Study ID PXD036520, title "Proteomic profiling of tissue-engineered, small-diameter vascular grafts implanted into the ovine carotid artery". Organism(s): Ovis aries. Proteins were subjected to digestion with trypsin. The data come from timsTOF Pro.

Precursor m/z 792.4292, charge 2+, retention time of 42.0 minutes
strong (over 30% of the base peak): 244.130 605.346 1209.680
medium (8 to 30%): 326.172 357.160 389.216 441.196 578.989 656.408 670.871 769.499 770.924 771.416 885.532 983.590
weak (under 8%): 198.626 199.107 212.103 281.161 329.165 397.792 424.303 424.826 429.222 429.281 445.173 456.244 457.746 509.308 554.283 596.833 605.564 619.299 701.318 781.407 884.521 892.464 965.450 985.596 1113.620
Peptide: (carb)-ISMPEVDLNLKGPK
Estimated probability: 70%
Neutral mass: 1582.844 Da
Peaks accounted for: 244.13 [b2]; 326.17 [int(PEV)]; 357.16 [b3-H2O]; 429.28 [y4]; 441.20 [int(PEVD)]; 445.17 [int(SMPE)]; 456.24 [int(DLNL)]; 554.28 [int(PEVDL)]; 596.83 [y11-NH3++]; 605.35 [y11++]; 656.41 [y6]; 670.87 [y12++]; 769.50 [y7]; 884.52 [y8]; 983.59 [y9]; 1209.68 [y11]